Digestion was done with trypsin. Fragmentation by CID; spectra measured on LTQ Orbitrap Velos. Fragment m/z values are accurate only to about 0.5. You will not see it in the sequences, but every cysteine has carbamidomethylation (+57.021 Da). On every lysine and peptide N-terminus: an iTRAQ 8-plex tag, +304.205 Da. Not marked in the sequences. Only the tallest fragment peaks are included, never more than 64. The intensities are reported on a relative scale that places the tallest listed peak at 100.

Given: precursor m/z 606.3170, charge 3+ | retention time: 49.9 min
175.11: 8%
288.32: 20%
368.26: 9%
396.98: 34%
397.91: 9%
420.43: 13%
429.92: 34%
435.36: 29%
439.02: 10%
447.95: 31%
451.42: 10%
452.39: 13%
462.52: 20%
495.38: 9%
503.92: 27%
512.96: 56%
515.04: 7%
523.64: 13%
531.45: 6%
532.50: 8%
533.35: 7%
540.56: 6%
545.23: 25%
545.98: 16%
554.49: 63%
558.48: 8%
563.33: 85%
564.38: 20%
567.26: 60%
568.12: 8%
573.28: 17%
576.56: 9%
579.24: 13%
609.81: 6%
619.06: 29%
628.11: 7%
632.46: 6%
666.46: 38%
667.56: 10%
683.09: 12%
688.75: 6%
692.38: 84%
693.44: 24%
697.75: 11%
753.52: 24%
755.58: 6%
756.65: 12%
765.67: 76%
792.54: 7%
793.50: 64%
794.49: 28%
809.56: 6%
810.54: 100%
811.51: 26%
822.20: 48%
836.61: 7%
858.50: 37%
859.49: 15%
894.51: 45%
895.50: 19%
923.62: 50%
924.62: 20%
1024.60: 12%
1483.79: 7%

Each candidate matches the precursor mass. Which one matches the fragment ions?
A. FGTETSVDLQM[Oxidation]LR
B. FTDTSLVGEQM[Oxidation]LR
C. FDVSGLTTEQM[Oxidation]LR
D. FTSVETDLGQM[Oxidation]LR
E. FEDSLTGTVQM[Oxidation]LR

The answer is C.

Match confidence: secure
Interpreted peaks:
ion	m/z
y1	175.11
y2	288.32
y3	435.36
y7-H2O++	439.02
y7++	447.95
b1	452.39
b6++	462.52
y8-H2O++	495.38
b7-H2O++	503.92
b7++	512.96
b8-H2O++	554.49
y4	563.33
y4 13C	564.38
b2	567.26
b2 13C	568.12
y10++	576.56
b9-H2O++	619.06
b9++	628.11
b3	666.46
b3 13C	667.56
b10-H2O++	683.09
y5	692.38
y5 13C	693.44
b4	753.52
b11-H2O++	756.65
b11++	765.67
b5-H2O	792.54
y6	793.50
y6 13C	794.49
b5	810.54
b5 13C	811.51
b12++	822.20
y7	894.51
y7 13C	895.50
b6	923.62
b6 13C	924.62
b7	1024.60